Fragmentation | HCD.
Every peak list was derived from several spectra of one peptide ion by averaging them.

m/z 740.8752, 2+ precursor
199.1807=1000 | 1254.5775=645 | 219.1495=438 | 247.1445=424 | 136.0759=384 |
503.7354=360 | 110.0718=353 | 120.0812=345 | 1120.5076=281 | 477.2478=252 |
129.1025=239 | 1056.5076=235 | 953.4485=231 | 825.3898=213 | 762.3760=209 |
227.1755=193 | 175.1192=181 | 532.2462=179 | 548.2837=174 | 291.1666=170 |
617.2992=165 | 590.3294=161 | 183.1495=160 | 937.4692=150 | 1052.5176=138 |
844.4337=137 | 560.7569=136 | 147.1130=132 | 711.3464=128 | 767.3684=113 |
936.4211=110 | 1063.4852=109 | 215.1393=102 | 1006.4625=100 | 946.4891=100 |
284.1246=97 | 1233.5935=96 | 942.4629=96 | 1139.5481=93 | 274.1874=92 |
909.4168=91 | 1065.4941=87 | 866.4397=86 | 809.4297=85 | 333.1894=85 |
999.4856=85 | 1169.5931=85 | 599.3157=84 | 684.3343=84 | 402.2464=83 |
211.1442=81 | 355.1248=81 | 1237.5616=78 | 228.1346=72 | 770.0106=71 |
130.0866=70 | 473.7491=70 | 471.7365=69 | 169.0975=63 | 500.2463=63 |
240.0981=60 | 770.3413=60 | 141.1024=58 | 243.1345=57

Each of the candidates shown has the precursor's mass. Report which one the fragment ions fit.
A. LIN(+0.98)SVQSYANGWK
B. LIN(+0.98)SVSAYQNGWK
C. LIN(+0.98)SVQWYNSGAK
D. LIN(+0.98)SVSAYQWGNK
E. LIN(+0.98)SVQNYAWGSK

Answer: E
The counts of b and y ions that match are 9 for A, 9 for B, 8 for C, 8 for D and 12 for E.

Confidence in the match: confident
Ions assigned:
129.10	y1-H2O
130.09	y1-NH3
136.08	immonium Y
147.11	y1
199.18	a2
227.18	b2
291.17	y3
477.25	y4
548.28	y5
684.33	y12++
711.35	y6
825.39	y7
936.42	y8-NH3
953.45	y8
1052.52	y9
1139.55	y10
1254.58	y11